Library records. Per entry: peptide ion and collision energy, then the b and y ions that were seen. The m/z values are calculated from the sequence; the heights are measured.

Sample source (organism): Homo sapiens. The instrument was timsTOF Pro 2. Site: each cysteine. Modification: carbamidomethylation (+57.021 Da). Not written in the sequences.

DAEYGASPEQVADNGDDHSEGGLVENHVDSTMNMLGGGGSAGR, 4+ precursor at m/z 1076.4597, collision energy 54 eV
561.274 | 7 <y7>
618.295 | 26 <y8>
648.295 | 36 <y14(2+)>
694.268 | 54 <b7>
731.379 | 41 <y9>
755.343 | 43 <y16(2+)>
791.321 | 18 <b8>
823.872 | 69 <y17(2+)>
862.420 | 16 <y10>
880.894 | 100 <y18(2+)>
920.363 | 43 <b9>
945.415 | 49 <y19(2+)>
976.463 | 17 <y11>
994.949 | 14 <y20(2+)>
1051.491 | 39 <y21(2+)>
1107.503 | 78 <y12>
1108.513 | 43 <y23(2+)>
1147.490 | 50 <b11>
1157.970 | 40 <b23(2+)>
1208.551 | 27 <y13>
1216.550 | 54 <y25(2+)>
1218.527 | 38 <b12>
1295.583 | 22 <y14>
1329.047 | 7 <b26(2+)>
1410.610 | 38 <y15>
1485.639 | 24 <y30(2+)>
1509.678 | 7 <y16>
1543.152 | 46 <y31(2+)>
1578.671 | 38 <y32(2+)>
1628.205 | 31 <y33(2+)>
1646.737 | 72 <y17>
1756.755 | 28 <y35(2+)>

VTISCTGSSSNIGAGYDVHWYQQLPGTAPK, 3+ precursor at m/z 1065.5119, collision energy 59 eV
244.166 | 52 <y2>
315.203 | 61 <y3>
401.239 | 48 <b4>
416.250 | 42 <y4>
473.272 | 24 <y5>
570.325 | 100 <y6>
662.318 | 45 <b6>
683.409 | 52 <y7>
713.367 | 72 <y12(2+)>
719.339 | 48 <b7>
762.902 | 60 <y13(2+)>
806.371 | 40 <b8>
811.467 | 42 <y8>
820.415 | 56 <y14(2+)>
901.947 | 41 <y15(2+)>
930.457 | 50 <y16(2+)>
939.526 | 57 <y9>
965.976 | 49 <y17(2+)>
994.487 | 49 <y18(2+)>
1051.029 | 19 <y19(2+)>
1094.478 | 34 <b11>
1102.589 | 52 <y10>
1108.050 | 36 <y20(2+)>
1151.566 | 51 <y21(2+)>
1192.534 | 17 <b22(2+)>
1195.082 | 32 <y22(2+)>
1207.562 | 74 <b12>
1238.598 | 73 <y23(2+)>
1264.584 | 29 <b13>
1267.109 | 50 <y24(2+)>
1288.668 | 42 <y11>
1317.633 | 53 <y25(2+)>
1335.621 | 19 <b14>
1361.632 | 32 <b25(2+)>
1397.648 | 32 <y26(2+)>
1425.727 | 44 <y12>
1441.164 | 36 <y27(2+)>
1497.706 | 32 <y28(2+)>
1524.796 | 17 <y13>
1639.823 | 32 <y14>
1802.886 | 23 <y15>
1859.907 | 12 <y16>
1906.860 | 31 <b19>
1930.945 | 26 <y17>
1987.966 | 21 <y18>

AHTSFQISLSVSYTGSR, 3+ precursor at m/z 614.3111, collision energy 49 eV
292.145 | 51 <y5(2+)>
310.151 | 24 <b3>
397.183 | 32 <b4>
420.220 | 63 <y4>
485.254 | 33 <y9(2+)>
544.251 | 12 <b5>
583.283 | 48 <y5>
649.341 | 30 <y12(2+)>
670.315 | 34 <y6>
672.310 | 100 <b6>
769.384 | 37 <y7>
785.394 | 58 <b7>
856.416 | 46 <y8>
872.426 | 24 <b8>
885.444 | 33 <y16(2+)>
969.500 | 12 <y9>
1056.532 | 49 <y10>
1169.616 | 32 <y11>
1171.611 | 12 <b11>

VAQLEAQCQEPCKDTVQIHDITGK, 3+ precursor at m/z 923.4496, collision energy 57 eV
1226.638 | 94 <y11>
1283.107 | 100 <b22(2+)>
1299.618 | 100 <y22(2+)>
1311.618 | 66 <b23(2+)>
1611.816 | 30 <y14>

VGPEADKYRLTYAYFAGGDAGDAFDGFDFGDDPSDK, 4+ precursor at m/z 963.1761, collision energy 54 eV
367.154 | 44 <y7(2+)>
561.251 | 30 <y5>
676.278 | 52 <y6>
697.352 | 5 <b7>
697.359 | 21 <b12(2+)>
731.294 | 31 <y13(2+)>
732.878 | 55 <b13(2+)>
733.300 | 49 <y7>
814.409 | 100 <b14(2+)>
880.368 | 32 <y8>
887.944 | 64 <b15(2+)>
923.462 | 62 <b16(2+)>
951.973 | 29 <b17(2+)>
974.379 | 18 <y19(2+)>
980.484 | 47 <b18(2+)>
995.395 | 65 <y9>
1002.890 | 39 <y20(2+)>
1016.516 | 23 <b9>
1037.997 | 71 <b19(2+)>
1073.516 | 29 <b20(2+)>
1102.026 | 24 <b21(2+)>
1129.600 | 18 <b10>
1142.464 | 27 <y10>
1159.540 | 42 <b22(2+)>
1195.058 | 64 <b23(2+)>
1199.485 | 26 <y11>
1230.648 | 10 <b11>
1310.525 | 36 <y25(2+)>
1314.512 | 19 <y12>
1326.106 | 34 <b25(2+)>
1354.617 | 46 <b26(2+)>
1393.711 | 5 <b12>
1461.580 | 14 <y13>
1464.748 | 29 <b13>
1485.664 | 29 <b28(2+)>